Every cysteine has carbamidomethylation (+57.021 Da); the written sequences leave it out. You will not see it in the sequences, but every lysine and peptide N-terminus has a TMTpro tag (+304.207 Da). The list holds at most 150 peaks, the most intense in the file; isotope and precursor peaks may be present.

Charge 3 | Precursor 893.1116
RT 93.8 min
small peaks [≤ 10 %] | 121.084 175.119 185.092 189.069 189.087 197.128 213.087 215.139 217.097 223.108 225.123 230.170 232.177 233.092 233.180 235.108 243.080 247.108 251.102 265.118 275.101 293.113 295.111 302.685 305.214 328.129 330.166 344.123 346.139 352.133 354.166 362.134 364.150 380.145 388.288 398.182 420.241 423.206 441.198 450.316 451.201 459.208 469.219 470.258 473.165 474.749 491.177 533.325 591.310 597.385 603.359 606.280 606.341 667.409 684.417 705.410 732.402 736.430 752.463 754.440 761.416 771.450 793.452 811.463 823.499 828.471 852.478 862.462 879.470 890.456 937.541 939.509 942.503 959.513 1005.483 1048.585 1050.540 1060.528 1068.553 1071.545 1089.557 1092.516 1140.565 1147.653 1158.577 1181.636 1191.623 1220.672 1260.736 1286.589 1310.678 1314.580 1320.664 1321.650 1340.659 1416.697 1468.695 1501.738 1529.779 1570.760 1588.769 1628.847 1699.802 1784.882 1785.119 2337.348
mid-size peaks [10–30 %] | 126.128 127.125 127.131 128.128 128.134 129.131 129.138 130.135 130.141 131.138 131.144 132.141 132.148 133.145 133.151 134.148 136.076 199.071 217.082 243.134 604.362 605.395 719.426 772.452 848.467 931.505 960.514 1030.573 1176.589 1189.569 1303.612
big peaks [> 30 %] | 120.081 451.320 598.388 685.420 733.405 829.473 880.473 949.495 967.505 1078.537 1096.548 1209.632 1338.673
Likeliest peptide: DLAEFSELEYSEMGSSFK
ID confidence: 99%
Mods: only the fixed ones | Elemental formula: C107[13C]14H183N21[15N]4O40S | Monoisotopic mass: 2676.3126 Da | Precursor error: +0.1 ppm | Intensity explained: 81% | Bond coverage: 17 of 17 | Protein match: Reticulon-4 (Rtn4, Q9JK11) | Residues: 276-293 | Organism: Rattus norvegicus | Order taken from the database: none
Fragment ions:
* 120.081 = imm(F)
* 121.084 = imm(F) M+1
* 126.128 = reporter
* 127.125 = reporter
* 127.131 = reporter
* 128.128 = reporter
* 128.134 = reporter
* 129.131 = reporter
* 129.138 = reporter
* 130.135 = reporter
* 130.141 = reporter
* 131.138 = reporter
* 131.144 = reporter
* 132.141 = reporter
* 132.148 = reporter
* 133.145 = reporter
* 133.151 = reporter
* 134.148 = reporter
* 136.076 = imm(Y)
* 189.069 = MG internal
* 189.087 = SE-CO internal
* 199.071 = SE-H2O internal
* 215.139 = EL-CO internal
* 217.082 = SE internal
* 217.097 = FS-H2O internal
* 223.108 = YS-CO internal
* 225.123 = EL-H2O internal
* 233.092 = YS-H2O internal
* 235.108 = FS internal
* 243.134 = EL internal
* 251.102 = YS internal
* 265.118 = EY-CO internal
* 275.101 = EY-H2O internal
* 293.113 = EY internal
* 305.214 = tag ion
* 330.166 = SEL internal
* 346.139 = EFS-H2O internal
* 362.134 = EYS-H2O internal
* 364.150 = EFS internal
* 380.145 = EYS internal
* 420.241 = b(1)
* 451.320 = y(1)
* 459.208 = SELE internal
* 533.325 = b(2)
* 598.388 = y(2)
* 604.362 = b(3)
* 667.409 = y(3)-H2O
* 685.420 = y(3)
* 705.410 = a(4)
* 733.405 = b(4)
* 754.440 = y(4)-H2O
* 772.452 = y(4)
* 811.463 = y(5)-H2O
* 829.473 = y(5)
* 852.478 = a(5)
* 862.462 = b(5)-H2O
* 880.473 = b(5)
* 939.509 = a(6)
* 942.503 = y(6)-H2O
* 949.495 = b(6)-H2O
* 960.514 = y(6)
* 967.505 = b(6)
* 1068.553 = a(7)
* 1071.545 = y(7)-H2O
* 1078.537 = b(7)-H2O
* 1089.557 = y(7)
* 1096.548 = b(7)
* 1158.577 = y(8)-H2O
* 1176.589 = y(8)
* 1181.636 = a(8)
* 1191.623 = b(8)-H2O
* 1209.632 = b(8)
* 1310.678 = a(9)
* 1320.664 = b(9)-H2O
* 1321.650 = y(9)-H2O
* 1338.673 = b(9)
* 1468.695 = y(10)
* 1501.738 = b(10)
* 1570.760 = b(11)-H2O
* 1588.769 = b(11)
* 1699.802 = b(12)-H2O
Likely also present: SDVLETVVLINPSDEAVSTEVR (3+), giving y(1) 175.119, y(5) 591.310, b(3) 606.341, b(4) 719.426, y(7) 761.416, b(5) 848.467, y(8) 890.456, y(9) 1005.483, b(7) 1048.585, y(10) 1092.516, b(8) 1147.653, y(11) 1189.569, b(9) 1260.736, y(12) 1303.612, y(13) 1416.697, y(14) 1529.779, y(15) 1628.847

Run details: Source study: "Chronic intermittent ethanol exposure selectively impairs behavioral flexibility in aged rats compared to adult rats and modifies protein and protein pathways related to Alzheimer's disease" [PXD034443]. Organism of origin: Rattus norvegicus. Sample conditions: material: hippocampus; time: young adult (8 weeks old at start); tmt mix: ethanol gavage and water gavage rats; fraction: 19. Enzymatic digestion was performed using trypsin. Spectra from Q Exactive HF.